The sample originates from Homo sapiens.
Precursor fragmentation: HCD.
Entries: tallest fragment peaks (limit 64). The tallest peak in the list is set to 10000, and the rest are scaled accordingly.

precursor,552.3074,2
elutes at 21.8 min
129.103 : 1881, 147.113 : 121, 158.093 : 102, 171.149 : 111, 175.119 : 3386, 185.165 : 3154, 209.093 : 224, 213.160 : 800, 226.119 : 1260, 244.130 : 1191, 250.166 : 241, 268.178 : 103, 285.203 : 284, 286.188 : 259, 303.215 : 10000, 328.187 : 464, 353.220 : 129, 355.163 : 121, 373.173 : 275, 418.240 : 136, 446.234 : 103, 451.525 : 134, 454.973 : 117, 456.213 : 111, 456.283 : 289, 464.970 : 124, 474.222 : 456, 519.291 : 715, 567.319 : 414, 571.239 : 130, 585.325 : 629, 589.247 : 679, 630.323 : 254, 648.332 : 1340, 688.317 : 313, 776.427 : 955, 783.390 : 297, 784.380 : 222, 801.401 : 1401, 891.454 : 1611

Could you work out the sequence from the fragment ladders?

Precursor record: m/z 552.3074 | charge 2+ | neutral mass 1102.600 Da.

From a start of water plus a proton (19.018), the y ions read from the C-terminal end:
y1 175.119: +156.101 = R
y2 303.215: +128.096 = K
y3 418.240: +115.025 = D
y4 519.291: +101.051 = T
y5 648.332: +129.041 = E
y6 776.427: +128.095 = K
y7 891.454: +115.027 = D
Intact peptide (MH+) less the final y ion: 212.15 = a mass that would fit L/I + V

b fragments, read from the N-terminus, starting with one proton (1.007):
b2 213.160: +212.153 = a mass that would fit L/I + V
b3 328.187: +115.027 = D
b4 456.283: +128.096 = K
b5 585.325: +129.042 = E
b7 801.401: +216.076 = a mass that would fit D + T, or E + S
MH+ - H2O - last b ion: 284.20 = a mass that would fit K + R

So far the sequence reads [gap 212.153]DKETDKR, with masses in place of the unread parts.

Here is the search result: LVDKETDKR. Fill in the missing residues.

Gap 212.153 -> LV (212.152)
The whole peptide comes to 1102.598 Da, against 1102.600 measured.

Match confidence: very high
Peak assignments:
m/z 303.22: y2
m/z 175.12: y1
m/z 185.17: a2
m/z 891.45: y7
m/z 801.40: b7
m/z 648.33: y5
m/z 244.13: internal-DK
m/z 776.43: y6
m/z 213.16: b2
m/z 519.29: y4
m/z 585.33: b5
m/z 328.19: b3
m/z 474.22: internal-DKET
m/z 567.32: b5-H2O
m/z 783.39: b7-H2O
m/z 456.28: b4
m/z 285.20: y2-H2O
m/z 373.17: internal-DKE
m/z 286.19: y2-NH3
m/z 630.32: y5-H2O
m/z 784.38: b7-NH3
m/z 418.24: y3
m/z 355.16: internal-DKE-H2O
m/z 446.23: y7++
m/z 158.09: y1-NH3